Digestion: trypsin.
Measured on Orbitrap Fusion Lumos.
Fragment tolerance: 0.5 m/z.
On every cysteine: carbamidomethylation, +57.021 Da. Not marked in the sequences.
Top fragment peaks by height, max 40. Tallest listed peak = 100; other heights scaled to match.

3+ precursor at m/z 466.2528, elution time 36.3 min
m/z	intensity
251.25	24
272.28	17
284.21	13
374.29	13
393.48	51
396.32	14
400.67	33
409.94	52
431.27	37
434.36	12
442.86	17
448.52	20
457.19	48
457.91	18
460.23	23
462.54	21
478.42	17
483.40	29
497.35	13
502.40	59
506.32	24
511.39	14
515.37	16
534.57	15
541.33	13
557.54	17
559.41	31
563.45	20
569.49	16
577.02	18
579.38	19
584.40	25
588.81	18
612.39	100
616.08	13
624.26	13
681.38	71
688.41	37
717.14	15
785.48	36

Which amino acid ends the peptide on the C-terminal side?
K (lysine).

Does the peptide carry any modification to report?
No.

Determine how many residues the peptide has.
Length: 13 residues.

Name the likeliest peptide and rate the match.
RAPASEPWAGARK
Conf.: 99%

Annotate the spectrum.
[(374.29, "y3"), (431.27, "y4"), (502.40, "y5"), (688.41, "y6"), (785.48, "y7"), (393.48, "y7²⁺"), (457.91, "y8²⁺"), (396.32, "b4"), (483.40, "b5"), (612.39, "b6"), (448.52, "b8²⁺")]

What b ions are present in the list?
b4, b5, b6 and b8.

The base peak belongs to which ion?
m/z 612.39 is due to b6, that is, the first 6 residues (RAPASE), charge 1+.